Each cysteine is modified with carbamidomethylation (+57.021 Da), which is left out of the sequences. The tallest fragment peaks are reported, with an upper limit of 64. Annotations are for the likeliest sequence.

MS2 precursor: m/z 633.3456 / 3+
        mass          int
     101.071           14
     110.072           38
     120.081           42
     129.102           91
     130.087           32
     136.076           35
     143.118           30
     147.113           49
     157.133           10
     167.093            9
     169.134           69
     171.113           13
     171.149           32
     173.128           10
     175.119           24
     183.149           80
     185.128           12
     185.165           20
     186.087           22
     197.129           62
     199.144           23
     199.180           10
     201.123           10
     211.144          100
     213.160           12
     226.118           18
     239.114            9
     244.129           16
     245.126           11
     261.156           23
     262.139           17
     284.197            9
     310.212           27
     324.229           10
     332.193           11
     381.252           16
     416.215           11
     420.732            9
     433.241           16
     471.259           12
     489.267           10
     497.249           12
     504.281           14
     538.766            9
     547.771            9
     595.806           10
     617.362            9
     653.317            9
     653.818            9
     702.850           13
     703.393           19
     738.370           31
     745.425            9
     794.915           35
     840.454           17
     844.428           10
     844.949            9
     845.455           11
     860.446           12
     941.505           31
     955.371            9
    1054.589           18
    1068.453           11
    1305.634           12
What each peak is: 211.144 b2 | 129.102 y1-H2O | 183.149 a2 | 147.113 y1 | 794.915 y15++ | 130.087 y1-NH3 | 738.370 y14++ | 310.212 b3 | 261.156 y2 | 433.241 y4 | 381.252 int. PVIA | 244.129 y2-NH3 | 101.071 imm(Q) | 504.281 y5 | 702.850 y13++ | 860.446 y8 | 1305.634 y12 | 332.193 y3 | 416.215 y4-NH3 | 595.806 y11++ | 653.818 y12++ isotope | 653.317 y12++ | 745.425 y7 | 617.362 y6 | 284.197 int. VIA
Sequence: IPVIAVDSDKN[+0.9840]QLATANK - 90%; else IPVIAVDSDKNQ[+0.9840]LATANK - 10%
Modifications: deamidation on N11 | Chemical formula: C82H140N22O29 | Theoretical neutral mass: 1897.0157 Da | Source protein: Peroxisomal bifunctional enzyme (EHHADH, Q08426) | Position in protein: 321-338 | Organism: Homo sapiens | Stretches of unproven order: I1-P2, S8-K10
Further peaks fit a co-eluting peptide: PLITHTLNLDK, charge 2, m/z 632.87; its peaks: 262.139 y2 | 324.229 b3 | 489.267 y4 | 840.454 y7 | 941.505 y8 | 1054.589 y9

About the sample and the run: This one is from Homo sapiens. The digestion used trypsin. Fragmented using HCD.